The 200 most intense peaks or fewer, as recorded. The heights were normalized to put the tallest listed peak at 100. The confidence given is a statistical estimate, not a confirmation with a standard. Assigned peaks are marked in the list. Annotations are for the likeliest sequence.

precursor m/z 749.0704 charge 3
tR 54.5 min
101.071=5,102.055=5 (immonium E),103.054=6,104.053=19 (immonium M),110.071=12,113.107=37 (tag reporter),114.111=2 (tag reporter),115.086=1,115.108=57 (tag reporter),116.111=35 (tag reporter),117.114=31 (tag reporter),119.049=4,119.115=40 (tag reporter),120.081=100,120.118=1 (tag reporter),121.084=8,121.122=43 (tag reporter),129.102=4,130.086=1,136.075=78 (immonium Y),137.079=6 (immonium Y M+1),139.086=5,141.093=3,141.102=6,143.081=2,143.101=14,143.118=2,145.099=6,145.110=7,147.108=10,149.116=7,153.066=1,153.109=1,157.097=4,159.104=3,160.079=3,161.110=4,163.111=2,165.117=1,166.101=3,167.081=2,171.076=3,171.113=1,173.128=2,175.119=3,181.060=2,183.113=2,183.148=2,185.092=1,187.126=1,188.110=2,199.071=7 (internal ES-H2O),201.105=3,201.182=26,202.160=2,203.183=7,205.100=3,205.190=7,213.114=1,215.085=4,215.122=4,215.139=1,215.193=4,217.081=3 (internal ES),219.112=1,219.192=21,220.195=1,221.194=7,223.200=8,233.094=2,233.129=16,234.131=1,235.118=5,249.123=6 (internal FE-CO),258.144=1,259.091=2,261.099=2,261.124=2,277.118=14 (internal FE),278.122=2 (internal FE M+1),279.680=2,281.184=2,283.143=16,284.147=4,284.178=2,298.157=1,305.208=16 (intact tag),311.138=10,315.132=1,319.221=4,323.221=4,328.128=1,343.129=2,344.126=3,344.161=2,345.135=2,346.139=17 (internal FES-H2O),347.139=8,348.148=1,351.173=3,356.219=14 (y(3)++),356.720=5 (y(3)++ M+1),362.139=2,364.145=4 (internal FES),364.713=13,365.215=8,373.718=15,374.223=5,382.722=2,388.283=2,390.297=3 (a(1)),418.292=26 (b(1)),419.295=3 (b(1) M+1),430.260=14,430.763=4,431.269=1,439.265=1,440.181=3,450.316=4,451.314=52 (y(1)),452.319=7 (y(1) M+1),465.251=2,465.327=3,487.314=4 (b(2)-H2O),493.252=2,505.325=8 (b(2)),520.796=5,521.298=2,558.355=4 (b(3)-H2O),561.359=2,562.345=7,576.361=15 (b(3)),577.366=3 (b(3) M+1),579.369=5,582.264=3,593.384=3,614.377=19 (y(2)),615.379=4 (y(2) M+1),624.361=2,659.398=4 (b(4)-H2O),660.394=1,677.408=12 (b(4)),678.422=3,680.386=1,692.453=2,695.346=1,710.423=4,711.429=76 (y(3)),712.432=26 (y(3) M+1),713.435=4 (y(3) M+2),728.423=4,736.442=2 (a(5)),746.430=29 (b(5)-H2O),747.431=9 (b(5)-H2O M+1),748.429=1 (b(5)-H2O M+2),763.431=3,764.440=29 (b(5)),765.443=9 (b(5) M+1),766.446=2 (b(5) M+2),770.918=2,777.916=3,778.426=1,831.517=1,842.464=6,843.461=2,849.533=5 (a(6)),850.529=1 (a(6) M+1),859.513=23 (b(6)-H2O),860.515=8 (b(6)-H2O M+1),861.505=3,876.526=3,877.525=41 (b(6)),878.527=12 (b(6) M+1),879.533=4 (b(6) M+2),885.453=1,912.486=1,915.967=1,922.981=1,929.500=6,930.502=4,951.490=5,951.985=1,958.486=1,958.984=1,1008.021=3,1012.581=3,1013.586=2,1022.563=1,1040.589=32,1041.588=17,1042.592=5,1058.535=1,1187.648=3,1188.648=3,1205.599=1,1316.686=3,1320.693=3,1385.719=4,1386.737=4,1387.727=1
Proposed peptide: (itraq8)-ISATSIFFESM(ox)PYK(itraq8) [very strong]
Mods: an iTRAQ 8-plex tag on the N-terminus, oxidation on M11 and an iTRAQ 8-plex tag on K14
Monoisotopic mass: 2244.1962 Da
Cleavages seen: 9 of 13
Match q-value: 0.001
Precursor neutral mass: 2244.189 Da
Residues whose order the peaks leave open: F7-M11

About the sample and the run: Proteins were cut into peptides with trypsin. Recorded on Q Exactive.